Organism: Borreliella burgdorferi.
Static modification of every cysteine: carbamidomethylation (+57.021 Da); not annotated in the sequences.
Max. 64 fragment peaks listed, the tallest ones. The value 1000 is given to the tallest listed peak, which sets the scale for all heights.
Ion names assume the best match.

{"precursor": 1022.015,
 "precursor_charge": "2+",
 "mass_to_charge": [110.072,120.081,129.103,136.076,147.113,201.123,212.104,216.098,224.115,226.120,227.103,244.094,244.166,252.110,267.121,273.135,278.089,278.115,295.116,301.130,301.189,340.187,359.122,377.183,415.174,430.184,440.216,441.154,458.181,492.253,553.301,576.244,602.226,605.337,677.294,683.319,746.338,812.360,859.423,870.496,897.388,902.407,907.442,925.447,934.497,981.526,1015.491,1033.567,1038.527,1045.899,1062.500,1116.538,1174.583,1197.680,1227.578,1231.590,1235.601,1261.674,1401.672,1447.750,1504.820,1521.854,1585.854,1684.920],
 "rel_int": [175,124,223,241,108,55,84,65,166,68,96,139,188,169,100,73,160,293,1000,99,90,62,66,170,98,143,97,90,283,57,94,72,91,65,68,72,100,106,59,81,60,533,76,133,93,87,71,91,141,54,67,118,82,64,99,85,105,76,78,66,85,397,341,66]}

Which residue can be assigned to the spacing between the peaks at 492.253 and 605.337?
The distance between the peaks is 113.084, which fits the residue mass of leucine or isoleucine (L/I), 113.084.

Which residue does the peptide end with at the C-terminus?
Lysine, i.e. K.

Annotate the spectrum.
110.072 H immonium, 129.103 y1-18, 136.076 Y immonium, 147.113 y1, 244.166 y2, 430.184 a3, 440.216 internal PNID, 441.154 b3-17, 458.181 b3, 492.253 y4, 553.301 internal PNIDI, 605.337 y5, 870.496 y8-64, 897.388 b7, 934.497 y8, 1033.567 y9, 1197.680 y11-64, 1261.674 y11, 1521.854 y14-64, 1585.854 y14, 1684.920 y15-64

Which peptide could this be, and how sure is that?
{"[Acetyl]-N[Deamidated]HYPNIDIVTLDITM[Oxidation]PK": 0.99}

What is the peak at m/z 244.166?
Peak at m/z 244.166, assigned y2: the last 2 residues (PK), charge 1+.

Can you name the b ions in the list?
b3 and b7.

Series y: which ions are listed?
y1, y2, y4, y5, y8, y9, y11 and y14.